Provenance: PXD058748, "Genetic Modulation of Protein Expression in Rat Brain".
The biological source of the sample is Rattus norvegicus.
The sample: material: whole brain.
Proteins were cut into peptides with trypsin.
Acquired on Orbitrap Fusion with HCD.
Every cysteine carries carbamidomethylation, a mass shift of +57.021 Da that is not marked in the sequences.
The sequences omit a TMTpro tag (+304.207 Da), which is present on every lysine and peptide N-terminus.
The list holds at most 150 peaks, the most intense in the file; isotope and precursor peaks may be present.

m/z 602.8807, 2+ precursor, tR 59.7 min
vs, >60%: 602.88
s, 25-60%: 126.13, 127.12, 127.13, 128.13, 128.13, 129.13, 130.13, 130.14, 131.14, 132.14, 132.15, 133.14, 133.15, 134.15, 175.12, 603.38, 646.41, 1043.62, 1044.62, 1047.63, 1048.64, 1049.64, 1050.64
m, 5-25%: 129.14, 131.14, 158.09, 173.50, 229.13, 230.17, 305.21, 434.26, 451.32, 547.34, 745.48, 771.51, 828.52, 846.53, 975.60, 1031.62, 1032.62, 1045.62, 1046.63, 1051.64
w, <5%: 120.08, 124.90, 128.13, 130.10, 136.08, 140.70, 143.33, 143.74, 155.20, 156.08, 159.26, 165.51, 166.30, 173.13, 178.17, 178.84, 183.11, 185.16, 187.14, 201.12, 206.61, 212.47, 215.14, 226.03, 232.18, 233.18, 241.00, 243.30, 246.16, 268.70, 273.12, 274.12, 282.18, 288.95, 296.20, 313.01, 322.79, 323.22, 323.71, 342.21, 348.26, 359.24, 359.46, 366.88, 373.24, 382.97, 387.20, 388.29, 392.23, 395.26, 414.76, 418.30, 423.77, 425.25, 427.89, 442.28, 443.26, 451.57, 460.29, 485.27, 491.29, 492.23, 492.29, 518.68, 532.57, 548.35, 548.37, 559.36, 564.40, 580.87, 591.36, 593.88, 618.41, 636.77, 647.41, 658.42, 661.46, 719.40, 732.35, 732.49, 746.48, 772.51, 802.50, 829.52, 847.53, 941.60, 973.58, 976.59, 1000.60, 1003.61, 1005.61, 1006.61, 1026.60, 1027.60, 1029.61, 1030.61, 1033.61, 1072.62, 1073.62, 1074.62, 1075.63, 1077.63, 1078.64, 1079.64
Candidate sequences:
* ELVVTIAR (very high)
Modified residues: only the fixed ones
Molecular formula: C48[13C]7H98N12[15N]2O15
Share of listed intensity explained: 65%
Order not shown by the fragments: none
Peak labels: 126.13 = reporter, 127.12 = reporter, 127.13 = reporter, 128.13 = reporter, 128.13 = reporter, 128.13 = reporter, 129.13 = reporter, 129.14 = reporter, 130.13 = reporter, 130.14 = reporter, 131.14 = reporter, 131.14 = reporter, 132.14 = reporter, 132.15 = reporter, 133.14 = reporter, 133.15 = reporter, 134.15 = reporter, 158.09 = y1-NH3, 175.12 = y1, 229.13 = y2-NH3, 246.16 = y2, 305.21 = intact tag, 342.21 = y3-NH3, 359.24 = y3, 434.26 = b1, 442.28 = y4-H2O, 443.26 = y4-NH3, 460.29 = y4, 547.34 = b2, 548.35 = b2 iso1, 559.36 = y5, 593.88 = p-H2O^2, 602.88 = p^2, 603.38 = p^2 iso1, 618.41 = a3, 646.41 = b3, 647.41 = b3 iso1, 658.42 = y6, 745.48 = b4, 746.48 = b4 iso1, 771.51 = y7, 772.51 = y7 iso1, 828.52 = b5-H2O, 829.52 = b5-H2O iso1, 846.53 = b5, 847.53 = b5 iso1, 941.60 = b6-H2O